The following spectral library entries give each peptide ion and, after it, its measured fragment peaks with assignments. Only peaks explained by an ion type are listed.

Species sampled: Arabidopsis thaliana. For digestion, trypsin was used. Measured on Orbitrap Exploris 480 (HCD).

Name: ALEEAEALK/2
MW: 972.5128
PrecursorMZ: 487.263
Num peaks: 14
129.103 278 y1-H2O
130.087 70 y1-NH3
147.113 191 y1
157.134 999 a2
185.129 390 b2
260.198 108 y2
272.124 95 internal AEA
331.235 123 y3
442.268 50 y4-H2O
460.278 56 y4
531.314 148 y5
660.358 213 y6
771.390 121 y7-H2O
789.401 569 y7
Certainty: very high

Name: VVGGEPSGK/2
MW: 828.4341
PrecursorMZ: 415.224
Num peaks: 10
129.103 198 y1-H2O
130.086 81 y1-NH3
171.150 999 a2
199.145 179 b2
204.135 68 y2
291.166 64 y3
370.210 80 y4-H2O
388.220 655 y4
631.306 985 y7
730.376 249 y8
Certainty: very high